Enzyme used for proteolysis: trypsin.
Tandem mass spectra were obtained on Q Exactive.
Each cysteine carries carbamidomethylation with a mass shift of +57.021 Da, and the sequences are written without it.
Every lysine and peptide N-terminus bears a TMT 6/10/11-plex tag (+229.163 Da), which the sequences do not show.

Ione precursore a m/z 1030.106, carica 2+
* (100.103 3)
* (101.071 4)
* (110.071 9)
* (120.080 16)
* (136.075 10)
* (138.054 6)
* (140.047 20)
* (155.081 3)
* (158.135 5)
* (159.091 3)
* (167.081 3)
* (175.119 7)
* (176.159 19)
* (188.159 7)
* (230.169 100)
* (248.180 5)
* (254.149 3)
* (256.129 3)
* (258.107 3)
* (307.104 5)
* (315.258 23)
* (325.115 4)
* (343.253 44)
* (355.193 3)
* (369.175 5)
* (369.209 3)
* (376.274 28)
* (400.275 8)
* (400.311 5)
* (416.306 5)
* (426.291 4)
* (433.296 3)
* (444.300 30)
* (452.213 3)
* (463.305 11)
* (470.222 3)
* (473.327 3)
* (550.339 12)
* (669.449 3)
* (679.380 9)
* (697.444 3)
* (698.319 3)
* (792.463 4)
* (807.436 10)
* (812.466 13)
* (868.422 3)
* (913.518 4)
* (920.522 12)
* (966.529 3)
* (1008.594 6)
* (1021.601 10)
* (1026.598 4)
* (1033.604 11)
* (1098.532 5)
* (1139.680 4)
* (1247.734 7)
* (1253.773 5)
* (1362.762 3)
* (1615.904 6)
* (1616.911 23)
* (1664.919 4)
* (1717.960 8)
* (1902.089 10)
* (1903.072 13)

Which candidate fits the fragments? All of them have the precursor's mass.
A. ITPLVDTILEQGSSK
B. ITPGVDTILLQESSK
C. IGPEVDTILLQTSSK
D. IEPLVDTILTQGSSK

B, sequence ITPGVDTILLQESSK. The b and y ion matches total 6 for A, 17 for B, 5 for C and 4 for D.

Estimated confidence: 99%
Peak annotations:
m/z 101.071: imm Q
m/z 155.081: int. PG
m/z 230.169: tag ion
m/z 254.149: int. PGV
m/z 256.129: int. TPG
m/z 258.107: int. QE
m/z 315.258: a1
m/z 343.253: b1
m/z 355.193: int. TPGV
m/z 369.175: int. PGVD
m/z 376.274: y1
m/z 416.306: a2
m/z 426.291: b2-H2O
m/z 444.300: b2
m/z 463.305: y2
m/z 470.222: int. PGVDT
m/z 550.339: y3
m/z 669.449: a5
m/z 679.380: y4
m/z 697.444: b5
m/z 807.436: y5
m/z 812.466: b6
m/z 913.518: b7
m/z 920.522: y6
m/z 1008.594: b8-H2O
m/z 1026.598: b8
m/z 1033.604: y7
m/z 1139.680: b9
m/z 1247.734: y9
m/z 1362.762: y10
m/z 1615.904: y13